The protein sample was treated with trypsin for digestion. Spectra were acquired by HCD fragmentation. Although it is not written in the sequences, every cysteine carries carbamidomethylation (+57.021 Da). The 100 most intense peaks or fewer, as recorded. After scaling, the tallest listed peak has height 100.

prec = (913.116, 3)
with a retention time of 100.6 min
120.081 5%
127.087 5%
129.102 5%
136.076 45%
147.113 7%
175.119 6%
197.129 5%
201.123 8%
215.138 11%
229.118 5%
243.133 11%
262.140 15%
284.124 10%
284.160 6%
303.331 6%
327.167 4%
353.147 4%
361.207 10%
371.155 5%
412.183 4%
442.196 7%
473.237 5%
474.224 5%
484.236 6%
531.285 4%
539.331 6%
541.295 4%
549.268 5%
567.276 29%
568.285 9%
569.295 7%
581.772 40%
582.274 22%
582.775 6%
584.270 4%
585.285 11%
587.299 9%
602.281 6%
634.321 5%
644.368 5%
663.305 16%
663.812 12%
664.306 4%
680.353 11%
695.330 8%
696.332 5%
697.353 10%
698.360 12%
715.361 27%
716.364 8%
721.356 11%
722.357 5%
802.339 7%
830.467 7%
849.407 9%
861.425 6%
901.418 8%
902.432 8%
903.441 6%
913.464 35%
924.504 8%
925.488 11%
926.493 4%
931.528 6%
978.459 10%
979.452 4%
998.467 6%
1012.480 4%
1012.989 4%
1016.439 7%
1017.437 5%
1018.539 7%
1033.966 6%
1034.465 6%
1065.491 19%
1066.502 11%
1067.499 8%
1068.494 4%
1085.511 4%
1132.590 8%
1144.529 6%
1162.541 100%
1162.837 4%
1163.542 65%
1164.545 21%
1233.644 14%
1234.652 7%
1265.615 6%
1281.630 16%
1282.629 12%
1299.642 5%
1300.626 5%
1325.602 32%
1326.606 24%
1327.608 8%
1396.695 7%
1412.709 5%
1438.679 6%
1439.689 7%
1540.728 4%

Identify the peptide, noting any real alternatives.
{"LESGSIQPGESLTIYPSEQSCIVDK": 0.99}

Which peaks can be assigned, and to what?
y1-H2O at 129.10, Y immonium at 136.08, y1 at 147.11, internal SI at 201.12, a2 at 215.14, b2 at 243.13, y2 at 262.14, internal PGE at 284.12, y3 at 361.21, internal PGES at 371.16, internal QPGE at 412.18, b5 at 474.22, internal PGESL at 484.24, b6-H2O at 569.30, y10^2 at 581.77, y10^2+i at 582.27, y10^2+2i at 582.78, internal PGESLT at 585.29, b6 at 587.30, y5 at 634.32, y11^2 at 663.31, y11^2+i at 663.81, b7-H2O at 697.35, b7 at 715.36, b7+i at 716.36, y6 at 721.36, y6+i at 722.36, y7 at 849.41, y15-H2O^2 at 861.43, y8 at 978.46, b10 at 998.47, y9 at 1065.49, y9+i at 1066.50, y9+2i at 1067.50, y9+3i at 1068.49, b11 at 1085.51, y10-H2O at 1144.53, y10 at 1162.54, y10+i at 1163.54, y10+2i at 1164.55, b13-H2O at 1281.63, b13-H2O+i at 1282.63, b13 at 1299.64, y11 at 1325.60, y11+i at 1326.61, y11+2i at 1327.61, b14 at 1412.71, y12 at 1438.68, y12+i at 1439.69